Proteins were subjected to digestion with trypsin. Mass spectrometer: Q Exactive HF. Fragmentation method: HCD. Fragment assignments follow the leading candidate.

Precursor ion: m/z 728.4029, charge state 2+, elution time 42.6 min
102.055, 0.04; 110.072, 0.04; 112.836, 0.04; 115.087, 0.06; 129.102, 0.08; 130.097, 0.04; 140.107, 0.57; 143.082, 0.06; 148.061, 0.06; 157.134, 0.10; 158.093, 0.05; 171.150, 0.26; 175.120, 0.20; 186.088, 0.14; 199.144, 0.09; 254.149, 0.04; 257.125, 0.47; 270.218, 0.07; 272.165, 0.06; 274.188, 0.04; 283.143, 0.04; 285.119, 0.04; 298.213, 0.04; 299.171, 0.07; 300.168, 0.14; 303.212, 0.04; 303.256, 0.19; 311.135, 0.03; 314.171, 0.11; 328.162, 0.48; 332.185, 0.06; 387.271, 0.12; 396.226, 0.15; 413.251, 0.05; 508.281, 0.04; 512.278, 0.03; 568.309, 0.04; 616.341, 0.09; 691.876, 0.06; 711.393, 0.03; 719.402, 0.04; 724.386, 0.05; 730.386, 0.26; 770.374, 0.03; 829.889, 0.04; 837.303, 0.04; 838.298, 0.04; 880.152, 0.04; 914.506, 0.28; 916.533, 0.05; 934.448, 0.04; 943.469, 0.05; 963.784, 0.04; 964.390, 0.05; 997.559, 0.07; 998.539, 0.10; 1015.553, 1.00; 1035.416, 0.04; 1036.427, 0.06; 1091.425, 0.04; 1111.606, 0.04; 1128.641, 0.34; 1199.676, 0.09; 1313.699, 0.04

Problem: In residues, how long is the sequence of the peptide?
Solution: Residue count: 13.

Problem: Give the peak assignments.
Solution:
| m/z | ion |
|---|---|
| 175.120 | y1 +R |
| 274.188 | y2 +V |
| 387.271 | y3 +L |
| 616.341 | y5 +ND |
| 730.386 | y6 +N |
| 914.506 | y7 +K(prop) |
| 1015.553 | y8 +T |
| 508.281 | y8(2+) |
| 1128.641 | y9 +I |
| 1199.676 | y10 +A |
| 143.082 | b2 +AA |
| 257.125 | b3 +N |
| 328.162 | b4 +A |
| 158.093 | y1-NH3 |
| 1111.606 | y9-NH3 |
| 311.135 | b4-NH3 |
| 115.087 | a2 |
| 300.168 | a4 |
| 719.402 | prec-H2O(2+) |
| 186.088 | internal AN |
| 299.171 | internal K(prop)N |

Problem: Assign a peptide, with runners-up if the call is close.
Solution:
1) AANAITK(prop)NNDLVR, probability 90%

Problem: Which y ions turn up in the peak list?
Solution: y1, y2, y3, y5, y6, y7, y8, y9 and y10.

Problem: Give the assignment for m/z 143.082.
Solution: It is b2 at m/z 143.082: the first 2 residues (AA), charge 1+.